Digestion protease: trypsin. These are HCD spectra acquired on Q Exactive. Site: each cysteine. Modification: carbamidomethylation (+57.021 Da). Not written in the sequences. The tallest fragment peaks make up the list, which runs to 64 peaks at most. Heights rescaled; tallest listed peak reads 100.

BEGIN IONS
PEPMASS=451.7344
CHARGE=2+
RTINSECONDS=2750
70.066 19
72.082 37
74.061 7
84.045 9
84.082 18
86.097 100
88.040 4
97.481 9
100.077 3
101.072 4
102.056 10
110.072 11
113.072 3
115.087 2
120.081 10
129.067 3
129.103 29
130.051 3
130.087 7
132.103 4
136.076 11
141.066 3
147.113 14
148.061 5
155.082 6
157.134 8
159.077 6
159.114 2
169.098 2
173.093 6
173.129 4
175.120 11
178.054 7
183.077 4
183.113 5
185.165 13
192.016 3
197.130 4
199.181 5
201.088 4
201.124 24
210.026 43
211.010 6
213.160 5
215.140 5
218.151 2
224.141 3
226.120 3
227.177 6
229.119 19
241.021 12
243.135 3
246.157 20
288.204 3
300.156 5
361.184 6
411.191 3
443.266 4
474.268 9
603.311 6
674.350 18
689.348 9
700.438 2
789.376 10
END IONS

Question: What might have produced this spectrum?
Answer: LDAELDAR
Conf.: almost certain, 99%
Close rivals: none

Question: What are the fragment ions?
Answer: 84.045 immonium E-H2O | 86.097 immonium L/I | 88.040 immonium D | 102.056 immonium E | 175.120 y1 | 201.124 a2 | 229.119 b2 | 246.157 y2 | 300.156 b3 | 361.184 y3 | 411.191 b4-H2O | 474.268 y4 | 603.311 y5 | 674.350 y6 | 789.376 y7

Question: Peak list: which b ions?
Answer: b2 and b3.